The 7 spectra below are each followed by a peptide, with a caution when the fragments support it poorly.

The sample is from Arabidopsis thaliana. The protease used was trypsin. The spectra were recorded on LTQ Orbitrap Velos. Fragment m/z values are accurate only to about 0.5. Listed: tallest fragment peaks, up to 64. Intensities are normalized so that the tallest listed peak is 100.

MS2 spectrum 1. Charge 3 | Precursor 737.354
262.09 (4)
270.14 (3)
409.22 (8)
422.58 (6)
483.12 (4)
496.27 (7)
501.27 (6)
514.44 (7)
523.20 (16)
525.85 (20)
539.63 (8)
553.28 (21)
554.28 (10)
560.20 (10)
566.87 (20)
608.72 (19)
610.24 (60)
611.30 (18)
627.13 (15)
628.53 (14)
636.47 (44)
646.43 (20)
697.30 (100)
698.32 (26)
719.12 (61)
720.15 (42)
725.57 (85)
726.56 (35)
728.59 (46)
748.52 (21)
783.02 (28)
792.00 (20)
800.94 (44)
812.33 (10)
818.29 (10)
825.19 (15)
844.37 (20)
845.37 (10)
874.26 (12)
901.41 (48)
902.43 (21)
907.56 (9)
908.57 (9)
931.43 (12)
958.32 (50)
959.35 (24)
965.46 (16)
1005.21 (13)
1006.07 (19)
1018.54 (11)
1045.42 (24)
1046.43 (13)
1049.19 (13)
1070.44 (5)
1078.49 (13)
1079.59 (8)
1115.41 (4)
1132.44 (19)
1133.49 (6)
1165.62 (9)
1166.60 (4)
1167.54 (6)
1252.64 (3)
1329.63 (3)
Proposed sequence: ISSSKGSLGGGFSSGGFSGGSFSR, 99%
Cleavages seen: 16 of 23; Protein: Keratin, type I cytoskeletal 10 (KRT10, P13645); Measured neutral mass: 2209.040 Da; Order not shown by the fragments: S2-G6, S7-L8
Fragment assignments:
262.09 (4) y2
270.14 (3) b3-H2O
409.22 (8) y3
422.58 (6) y8 2+
483.12 (4) none
496.27 (7) y4
501.27 (6) none
514.44 (7) none
523.20 (16) y11 2+
525.85 (20) none
539.63 (8) b12 2+
553.28 (21) y5
554.28 (10) y5 isotope
560.20 (10) b6
566.87 (20) y12 2+
608.72 (19) none
610.24 (60) y6
611.30 (18) y6 isotope
627.13 (15) b14 2+
628.53 (14) none
636.47 (44) none
646.43 (20) b15-H2O 2+
697.30 (100) y7
698.32 (26) y7 isotope
719.12 (61) none
720.15 (42) none
725.57 (85) y16 2+
726.56 (35) none
728.59 (46) none
748.52 (21) b17-H2O 2+
783.02 (28) none
792.00 (20) b18-H2O 2+
800.94 (44) b18 2+
812.33 (10) none
818.29 (10) none
825.19 (15) none
844.37 (20) y8
845.37 (10) y8 isotope
874.26 (12) none
901.41 (48) y9
902.43 (21) y9 isotope
907.56 (9) none
908.57 (9) none
931.43 (12) b11
958.32 (50) y10
959.35 (24) y10 isotope
965.46 (16) none
1005.21 (13) none
1006.07 (19) none
1018.54 (11) b23 2+
1045.42 (24) y11
1046.43 (13) y11 isotope
1049.19 (13) y23 2+
1070.44 (5) none
1078.49 (13) b12
1079.59 (8) b12 isotope
1115.41 (4) y12-NH3
1132.44 (19) y12
1133.49 (6) y12 isotope
1165.62 (9) b13
1166.60 (4) b13 isotope
1167.54 (6) none
1252.64 (3) b14
1329.63 (3) none

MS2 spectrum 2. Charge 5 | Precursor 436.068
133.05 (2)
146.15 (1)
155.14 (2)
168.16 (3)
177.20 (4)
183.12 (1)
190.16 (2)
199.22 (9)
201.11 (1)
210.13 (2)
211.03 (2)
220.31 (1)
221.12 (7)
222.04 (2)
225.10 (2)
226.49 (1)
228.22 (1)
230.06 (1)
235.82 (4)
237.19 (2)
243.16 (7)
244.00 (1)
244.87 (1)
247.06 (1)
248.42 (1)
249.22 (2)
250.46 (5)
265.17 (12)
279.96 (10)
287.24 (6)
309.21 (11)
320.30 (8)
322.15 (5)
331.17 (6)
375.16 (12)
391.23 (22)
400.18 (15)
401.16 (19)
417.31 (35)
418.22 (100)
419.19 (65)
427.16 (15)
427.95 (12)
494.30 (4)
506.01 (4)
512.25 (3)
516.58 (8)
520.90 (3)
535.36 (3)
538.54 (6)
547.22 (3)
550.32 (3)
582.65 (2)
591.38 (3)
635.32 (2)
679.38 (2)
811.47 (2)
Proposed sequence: unknown
Measured neutral mass: 2175.304 Da

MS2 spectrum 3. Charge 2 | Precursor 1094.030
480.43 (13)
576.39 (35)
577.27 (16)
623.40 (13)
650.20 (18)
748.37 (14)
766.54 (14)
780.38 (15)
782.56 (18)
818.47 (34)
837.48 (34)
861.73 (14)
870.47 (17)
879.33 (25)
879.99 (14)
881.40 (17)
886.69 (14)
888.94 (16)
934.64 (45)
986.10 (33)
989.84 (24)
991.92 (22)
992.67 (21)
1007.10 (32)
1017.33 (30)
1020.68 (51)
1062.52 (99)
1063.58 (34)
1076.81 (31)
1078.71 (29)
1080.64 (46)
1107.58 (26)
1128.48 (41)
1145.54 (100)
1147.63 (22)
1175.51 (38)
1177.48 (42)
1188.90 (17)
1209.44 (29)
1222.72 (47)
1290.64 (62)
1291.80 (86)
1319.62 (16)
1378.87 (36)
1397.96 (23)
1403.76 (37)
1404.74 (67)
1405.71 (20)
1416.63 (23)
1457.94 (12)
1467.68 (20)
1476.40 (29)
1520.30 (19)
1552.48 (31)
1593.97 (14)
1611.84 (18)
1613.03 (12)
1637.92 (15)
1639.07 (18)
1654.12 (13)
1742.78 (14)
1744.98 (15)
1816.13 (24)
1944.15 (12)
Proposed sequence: VSFTDSFLDLEDEIMAQVK, 90%
Cleavages seen: 8 of 18; Measured neutral mass: 2186.045 Da; Order not shown by the fragments: V1-D5, S6-F7, E11-D12, E13-I14, A16-K19
Fragment assignments:
480.43 (13) none
576.39 (35) y5
577.27 (16) y5 isotope
623.40 (13) none
650.20 (18) none
748.37 (14) none
766.54 (14) none
780.38 (15) none
782.56 (18) none
818.47 (34) y7
837.48 (34) none
861.73 (14) none
870.47 (17) none
879.33 (25) b8-H2O
879.99 (14) none
881.40 (17) none
886.69 (14) none
888.94 (16) none
934.64 (45) none
986.10 (33) none
989.84 (24) none
991.92 (22) none
992.67 (21) none
1007.10 (32) none
1017.33 (30) none
1020.68 (51) none
1062.52 (99) y9
1063.58 (34) y9 isotope
1076.81 (31) none
1078.71 (29) none
1080.64 (46) none
1107.58 (26) b10-H2O
1128.48 (41) none
1145.54 (100) none
1147.63 (22) none
1175.51 (38) y10
1177.48 (42) none
1188.90 (17) none
1209.44 (29) none
1222.72 (47) none
1290.64 (62) y11
1291.80 (86) none
1319.62 (16) none
1378.87 (36) none
1397.96 (23) none
1403.76 (37) y12
1404.74 (67) none
1405.71 (20) none
1416.63 (23) none
1457.94 (12) none
1467.68 (20) none
1476.40 (29) none
1520.30 (19) none
1552.48 (31) none
1593.97 (14) none
1611.84 (18) b14
1613.03 (12) b14 isotope
1637.92 (15) y14
1639.07 (18) y14 isotope
1654.12 (13) none
1742.78 (14) b15
1744.98 (15) none
1816.13 (24) none
1944.15 (12) none

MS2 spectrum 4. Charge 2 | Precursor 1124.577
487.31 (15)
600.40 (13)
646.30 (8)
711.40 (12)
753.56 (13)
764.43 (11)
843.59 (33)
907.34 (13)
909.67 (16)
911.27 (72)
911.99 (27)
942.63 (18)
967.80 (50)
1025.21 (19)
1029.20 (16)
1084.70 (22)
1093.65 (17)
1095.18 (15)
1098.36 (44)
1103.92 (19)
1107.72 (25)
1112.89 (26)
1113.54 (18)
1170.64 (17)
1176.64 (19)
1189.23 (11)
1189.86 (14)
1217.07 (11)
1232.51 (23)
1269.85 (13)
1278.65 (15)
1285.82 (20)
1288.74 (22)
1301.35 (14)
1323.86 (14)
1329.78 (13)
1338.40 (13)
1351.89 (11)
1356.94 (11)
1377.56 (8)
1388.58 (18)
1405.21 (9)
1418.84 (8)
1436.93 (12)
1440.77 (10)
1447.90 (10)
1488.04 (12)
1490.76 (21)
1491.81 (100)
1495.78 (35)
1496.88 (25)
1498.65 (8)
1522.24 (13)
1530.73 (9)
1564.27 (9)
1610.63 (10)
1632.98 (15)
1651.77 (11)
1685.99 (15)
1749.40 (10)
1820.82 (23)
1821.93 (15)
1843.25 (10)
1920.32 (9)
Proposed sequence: SLNLPNNPLDDIVDQLGGPEK, 90%
Cleavages seen: 9 of 20; Measured neutral mass: 2247.139 Da; Order not shown by the fragments: S1-N3, P5-N7, P8-L9, D11-I12, D14-Q15, G17-K21
Fragment assignments:
487.31 (15) y5
600.40 (13) y6
646.30 (8) none
711.40 (12) y7-NH3
753.56 (13) b7
764.43 (11) none
843.59 (33) y8
907.34 (13) none
909.67 (16) none
911.27 (72) y17 2+
911.99 (27) none
942.63 (18) y9
967.80 (50) y18 2+
1025.21 (19) none
1029.20 (16) none
1084.70 (22) none
1093.65 (17) none
1095.18 (15) none
1098.36 (44) none
1103.92 (19) none
1107.72 (25) none
1112.89 (26) none
1113.54 (18) none
1170.64 (17) y11
1176.64 (19) b11-NH3
1189.23 (11) none
1189.86 (14) none
1217.07 (11) none
1232.51 (23) none
1269.85 (13) none
1278.65 (15) none
1285.82 (20) y12
1288.74 (22) b12-H2O
1301.35 (14) none
1323.86 (14) none
1329.78 (13) none
1338.40 (13) none
1351.89 (11) none
1356.94 (11) none
1377.56 (8) none
1388.58 (18) none
1405.21 (9) none
1418.84 (8) none
1436.93 (12) none
1440.77 (10) none
1447.90 (10) none
1488.04 (12) none
1490.76 (21) none
1491.81 (100) none
1495.78 (35) y14
1496.88 (25) y14 isotope
1498.65 (8) none
1522.24 (13) none
1530.73 (9) none
1564.27 (9) none
1610.63 (10) none
1632.98 (15) none
1651.77 (11) none
1685.99 (15) none
1749.40 (10) none
1820.82 (23) y17
1821.93 (15) y17 isotope
1843.25 (10) none
1920.32 (9) none

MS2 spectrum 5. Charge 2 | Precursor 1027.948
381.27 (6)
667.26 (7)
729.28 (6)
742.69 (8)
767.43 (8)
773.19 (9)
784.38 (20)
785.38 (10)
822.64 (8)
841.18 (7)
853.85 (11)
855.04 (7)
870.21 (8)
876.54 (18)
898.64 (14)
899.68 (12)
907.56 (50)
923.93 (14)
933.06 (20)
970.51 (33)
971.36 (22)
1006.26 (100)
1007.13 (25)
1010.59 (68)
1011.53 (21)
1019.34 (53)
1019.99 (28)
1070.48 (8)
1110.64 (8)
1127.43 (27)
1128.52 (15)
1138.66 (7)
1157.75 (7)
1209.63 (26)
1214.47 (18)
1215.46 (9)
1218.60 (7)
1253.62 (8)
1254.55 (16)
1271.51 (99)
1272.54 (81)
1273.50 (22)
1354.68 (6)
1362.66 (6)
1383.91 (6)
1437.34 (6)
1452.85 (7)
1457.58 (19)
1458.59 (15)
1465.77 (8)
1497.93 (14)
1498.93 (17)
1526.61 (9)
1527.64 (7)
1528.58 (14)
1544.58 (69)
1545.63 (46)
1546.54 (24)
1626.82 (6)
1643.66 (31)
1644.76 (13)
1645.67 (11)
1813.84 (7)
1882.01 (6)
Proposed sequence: none found
Measured neutral mass: 2053.881 Da

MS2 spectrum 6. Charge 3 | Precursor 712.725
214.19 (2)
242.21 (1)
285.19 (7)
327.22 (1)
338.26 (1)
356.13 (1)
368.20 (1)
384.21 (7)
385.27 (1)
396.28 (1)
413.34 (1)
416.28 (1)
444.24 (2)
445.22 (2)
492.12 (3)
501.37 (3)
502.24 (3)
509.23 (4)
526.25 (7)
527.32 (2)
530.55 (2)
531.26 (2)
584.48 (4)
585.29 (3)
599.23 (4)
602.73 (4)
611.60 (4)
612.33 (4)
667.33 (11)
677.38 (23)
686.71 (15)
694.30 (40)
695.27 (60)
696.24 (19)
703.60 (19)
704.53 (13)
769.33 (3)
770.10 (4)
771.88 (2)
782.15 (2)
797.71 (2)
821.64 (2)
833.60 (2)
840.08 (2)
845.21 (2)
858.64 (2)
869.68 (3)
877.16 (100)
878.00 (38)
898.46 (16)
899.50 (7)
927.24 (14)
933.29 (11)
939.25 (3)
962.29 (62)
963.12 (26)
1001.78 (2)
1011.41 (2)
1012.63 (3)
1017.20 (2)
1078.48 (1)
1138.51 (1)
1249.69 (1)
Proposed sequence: unknown
Measured neutral mass: 2135.153 Da

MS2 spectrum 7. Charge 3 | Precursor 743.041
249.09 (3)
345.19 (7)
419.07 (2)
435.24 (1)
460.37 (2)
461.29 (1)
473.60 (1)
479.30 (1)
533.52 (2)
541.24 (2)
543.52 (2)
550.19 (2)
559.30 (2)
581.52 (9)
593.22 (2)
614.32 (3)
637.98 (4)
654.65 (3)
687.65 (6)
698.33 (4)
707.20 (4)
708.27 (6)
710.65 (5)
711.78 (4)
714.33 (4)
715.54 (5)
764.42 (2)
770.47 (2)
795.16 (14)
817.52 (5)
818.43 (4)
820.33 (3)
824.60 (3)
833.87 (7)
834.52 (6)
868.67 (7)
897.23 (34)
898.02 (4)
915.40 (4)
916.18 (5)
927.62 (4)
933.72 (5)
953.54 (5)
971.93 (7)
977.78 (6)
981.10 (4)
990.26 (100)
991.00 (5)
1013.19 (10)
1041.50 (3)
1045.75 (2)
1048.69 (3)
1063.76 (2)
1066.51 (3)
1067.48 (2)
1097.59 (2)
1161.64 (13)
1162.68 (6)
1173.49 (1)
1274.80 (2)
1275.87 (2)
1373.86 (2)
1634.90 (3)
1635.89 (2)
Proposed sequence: TM[Oxidation]WGFSQVLPIDTFKDPTK, 99%
Cleavages seen: 9 of 18; Protein: MATH domain-containing protein (At3g20370, A0A384KW99); Measured neutral mass: 2226.101 Da; Order not shown by the fragments: T1-M2, S6-Q7, P10-F14, K15-D16, P17-K19
Fragment assignments:
249.09 (3) b2
345.19 (7) y3
419.07 (2) none
435.24 (1) b3
460.37 (2) none
461.29 (1) none
473.60 (1) none
479.30 (1) none
533.52 (2) none
541.24 (2) none
543.52 (2) none
550.19 (2) none
559.30 (2) none
581.52 (9) y10 2+
593.22 (2) none
614.32 (3) none
637.98 (4) y11 2+
654.65 (3) none
687.65 (6) none
698.33 (4) a6
707.20 (4) none
708.27 (6) b6-H2O
710.65 (5) none
711.78 (4) none
714.33 (4) none
715.54 (5) none
764.42 (2) none
770.47 (2) none
795.16 (14) y14 2+
817.52 (5) none
818.43 (4) none
820.33 (3) b14 2+
824.60 (3) none
833.87 (7) none
834.52 (6) none
868.67 (7) y15 2+
897.23 (34) y16 2+
898.02 (4) none
915.40 (4) none
916.18 (5) none
927.62 (4) none
933.72 (5) none
953.54 (5) b8
971.93 (7) none
977.78 (6) none
981.10 (4) y17-H2O 2+
990.26 (100) y17 2+
991.00 (5) none
1013.19 (10) none
1041.50 (3) none
1045.75 (2) none
1048.69 (3) none
1063.76 (2) none
1066.51 (3) b9
1067.48 (2) b9 isotope
1097.59 (2) none
1161.64 (13) y10
1162.68 (6) y10 isotope
1173.49 (1) none
1274.80 (2) y11
1275.87 (2) y11 isotope
1373.86 (2) y12
1634.90 (3) none
1635.89 (2) none